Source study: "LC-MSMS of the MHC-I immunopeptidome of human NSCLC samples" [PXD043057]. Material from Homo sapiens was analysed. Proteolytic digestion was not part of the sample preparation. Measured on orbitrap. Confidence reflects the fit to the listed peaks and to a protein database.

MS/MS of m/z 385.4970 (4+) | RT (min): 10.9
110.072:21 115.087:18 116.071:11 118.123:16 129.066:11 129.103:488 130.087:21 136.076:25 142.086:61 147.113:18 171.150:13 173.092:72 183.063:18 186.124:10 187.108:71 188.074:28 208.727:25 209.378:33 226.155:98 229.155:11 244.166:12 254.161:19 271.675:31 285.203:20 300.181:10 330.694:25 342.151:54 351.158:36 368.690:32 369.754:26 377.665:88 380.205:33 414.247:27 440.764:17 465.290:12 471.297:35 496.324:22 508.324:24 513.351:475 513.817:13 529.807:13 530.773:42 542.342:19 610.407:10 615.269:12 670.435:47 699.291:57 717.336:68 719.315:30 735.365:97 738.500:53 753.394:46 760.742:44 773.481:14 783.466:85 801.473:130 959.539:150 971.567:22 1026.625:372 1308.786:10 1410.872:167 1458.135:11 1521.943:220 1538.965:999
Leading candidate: RKEKKMPKPRLK
Reliability: almost certain
Modifications: none
Molecular formula: C68H127N23O15S
Precursor error: -0.9 ppm
Backbone bonds with an ion: 8 of 11
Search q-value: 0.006
Protein match: Nuclear ubiquitous casein and cyclin-dependent kinase substrate 1 (NUCKS1, Q9H1E3)
Taxon: Homo sapiens
Order taken from the database: R1-K2, P9-L11
Explained peaks: 147.113 is y1, 513.351 is y4, 738.500 is y6, 369.754 is y6++, 285.203 is b2, 414.247 is b3, 542.342 is b4, 271.675 is b4++, 670.435 is b5, 801.473 is b6, 300.181 is b7+++, 1026.625 is b8, 513.817 is b8++, 129.103 is y1-H2O, 130.087 is y1-NH3, 496.324 is y4-NH3, 783.466 is b6-H2O, 440.764 is b7-H2O++, 773.481 is a6, 1538.965 is prec